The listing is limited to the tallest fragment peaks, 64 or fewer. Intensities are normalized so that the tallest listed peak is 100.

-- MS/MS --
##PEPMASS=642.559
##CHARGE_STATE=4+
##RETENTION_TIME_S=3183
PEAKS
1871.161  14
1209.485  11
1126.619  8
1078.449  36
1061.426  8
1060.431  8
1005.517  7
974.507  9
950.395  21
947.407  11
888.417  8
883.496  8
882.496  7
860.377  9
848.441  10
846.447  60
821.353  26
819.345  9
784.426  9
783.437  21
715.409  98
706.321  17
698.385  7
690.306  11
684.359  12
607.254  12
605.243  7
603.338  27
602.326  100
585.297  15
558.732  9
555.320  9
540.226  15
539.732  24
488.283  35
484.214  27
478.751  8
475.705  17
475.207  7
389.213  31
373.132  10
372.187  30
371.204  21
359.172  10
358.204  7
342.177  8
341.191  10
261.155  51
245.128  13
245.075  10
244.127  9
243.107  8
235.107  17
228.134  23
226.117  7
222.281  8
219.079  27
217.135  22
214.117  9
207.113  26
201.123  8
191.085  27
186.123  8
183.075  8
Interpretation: YATTGKCELENCQPFVVETLHGK
Assignment confidence: 0.90
Modified residues: none
Chemical formula: C112H175N29O36S2
Explained intensity: 11%
Bonds covered: 7 of 22
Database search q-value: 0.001
Source protein: Amidophosphoribosyltransferase (PPAT, Q06203)
Organism: Homo sapiens
Explained peaks: 186.123 (y2-H2O); 207.113 (a2); 235.107 (b2); 341.191 (y3); 555.320 (y5); 684.359 (y6); 783.437 (y7); 882.496 (y8); 883.496 (y8 isotope); 1126.619 (y10)
Another precursor seems to contribute: MSMKEVDEQMLNVQNK, 3+, precursor 641.97. Ions: 219.079 (b2); 261.155 (y2); 389.213 (y3); 607.254 (b5); 706.321 (b6); 715.409 (y6); 821.353 (b7); 846.447 (y7); 950.395 (b8); 974.507 (y8); 1078.449 (b9); 1209.485 (b10)

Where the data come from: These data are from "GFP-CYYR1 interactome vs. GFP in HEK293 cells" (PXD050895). Sample: Homo sapiens. Proteolysis: trypsin. Fragmentation: HCD; instrument: Q Exactive HF-X.